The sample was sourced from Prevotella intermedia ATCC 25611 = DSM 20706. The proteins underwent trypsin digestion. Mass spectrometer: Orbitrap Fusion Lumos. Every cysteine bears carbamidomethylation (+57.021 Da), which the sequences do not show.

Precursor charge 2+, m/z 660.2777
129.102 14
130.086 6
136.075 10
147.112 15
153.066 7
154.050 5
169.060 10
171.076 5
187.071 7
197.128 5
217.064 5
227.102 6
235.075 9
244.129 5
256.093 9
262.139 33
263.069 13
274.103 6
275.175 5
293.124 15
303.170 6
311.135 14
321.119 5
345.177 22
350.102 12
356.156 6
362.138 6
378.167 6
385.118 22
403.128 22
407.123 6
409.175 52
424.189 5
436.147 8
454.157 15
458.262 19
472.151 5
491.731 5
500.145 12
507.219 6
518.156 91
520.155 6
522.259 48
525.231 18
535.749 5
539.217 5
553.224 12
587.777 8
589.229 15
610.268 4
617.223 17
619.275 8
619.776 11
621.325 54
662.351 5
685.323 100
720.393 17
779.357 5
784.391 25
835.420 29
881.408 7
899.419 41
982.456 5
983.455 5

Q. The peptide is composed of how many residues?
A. Peptide length = 11 residues.

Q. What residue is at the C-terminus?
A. Lysine, i.e. K.

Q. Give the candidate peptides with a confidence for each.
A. {"EGSM[+15.9949]DVYLM[+15.9949]DK": "firm, 99%"}

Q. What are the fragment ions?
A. y1-H2O = 129.102; y1-NH3 = 130.086; Y immonium = 136.075; y1 = 147.112; b2-H2O = 169.060; b2 = 187.071; SM[+15.9949]-H2O internal = 217.064; SM[+15.9949] internal = 235.075; y2-H2O = 244.129; b3-H2O = 256.093; y2 = 262.139; M[+15.9949]D internal = 263.069; b3 = 274.103; y3-CH4SO = 345.177; SM[+15.9949]D internal = 350.102; M[+15.9949]DV internal = 362.138; DVY internal = 378.167; b4-H2O = 403.128; GSM[+15.9949]D internal = 407.123; y3 = 409.175; YLM[+15.9949] internal = 424.189; y4-CH4SO = 458.262; b5-H2O = 518.156; y4 = 522.259; YLM[+15.9949]D internal = 539.217; b6-H2O = 617.223; y5-CH4SO = 621.325; y5 = 685.323; y6-CH4SO = 720.393; y6 = 784.391; y7-CH4SO = 835.420; y7-H2O = 881.408; y7 = 899.419; y8-CH4SO = 982.456; y8-CH4SO 13C = 983.455

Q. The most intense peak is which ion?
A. The ion y5 accounts for m/z 685.323: the last 5 residues (YLMDK), charge 1+.

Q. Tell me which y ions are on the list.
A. y1, y2, y3, y4, y5, y6 and y7.